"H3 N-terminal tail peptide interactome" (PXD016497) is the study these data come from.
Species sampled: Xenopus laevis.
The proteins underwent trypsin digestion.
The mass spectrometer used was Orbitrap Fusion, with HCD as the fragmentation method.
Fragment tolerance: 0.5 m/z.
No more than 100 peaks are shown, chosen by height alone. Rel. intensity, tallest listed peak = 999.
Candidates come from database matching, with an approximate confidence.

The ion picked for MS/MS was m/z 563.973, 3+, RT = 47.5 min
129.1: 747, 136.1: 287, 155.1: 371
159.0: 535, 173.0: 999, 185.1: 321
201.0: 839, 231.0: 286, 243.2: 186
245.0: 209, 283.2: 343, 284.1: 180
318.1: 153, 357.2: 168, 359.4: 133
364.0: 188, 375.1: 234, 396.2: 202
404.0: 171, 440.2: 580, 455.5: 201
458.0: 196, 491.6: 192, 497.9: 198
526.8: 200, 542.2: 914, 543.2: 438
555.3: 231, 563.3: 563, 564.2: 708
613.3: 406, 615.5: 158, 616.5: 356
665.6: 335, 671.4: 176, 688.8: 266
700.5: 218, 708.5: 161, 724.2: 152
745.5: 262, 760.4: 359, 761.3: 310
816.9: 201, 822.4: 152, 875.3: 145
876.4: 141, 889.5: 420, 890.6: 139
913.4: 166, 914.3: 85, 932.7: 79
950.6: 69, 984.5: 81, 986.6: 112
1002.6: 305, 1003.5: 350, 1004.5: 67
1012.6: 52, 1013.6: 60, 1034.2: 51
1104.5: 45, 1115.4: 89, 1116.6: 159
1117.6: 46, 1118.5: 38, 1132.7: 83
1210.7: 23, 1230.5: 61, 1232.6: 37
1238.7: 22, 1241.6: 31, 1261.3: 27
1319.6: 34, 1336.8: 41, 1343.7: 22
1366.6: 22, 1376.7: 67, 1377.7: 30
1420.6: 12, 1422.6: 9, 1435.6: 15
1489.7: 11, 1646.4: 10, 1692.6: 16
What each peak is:
mz,ion
173.0,a2
542.2,y5
201.0,b2
129.1,y1-H2O
440.2,b5-H2O
543.2,y5 isotope
889.5,y8
613.3,y6
760.4,y7
616.5,y11++
1002.6,y9
688.8,y13++
745.5,y14++
458.0,b5
243.2,y2-NH3
890.6,y8 isotope
984.5,y9-H2O
1376.7,y13
1232.6,y11
1319.6,y12
1377.7,y13 isotope
1489.7,y14
Assignment: AEIGSTEIEFAPGKIK
How sure: high, 99%
Modified residues: none; Chemical formula: C76H124N18O25; Monoisotopic mass: 1688.8985 Da; Explained intensity: 43%; Backbone bonds with an ion: 9 of 15; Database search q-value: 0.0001; Precursor neutral mass: 1688.897 Da; Residues whose order the peaks leave open: A1-E2, T6-E7, P12-K16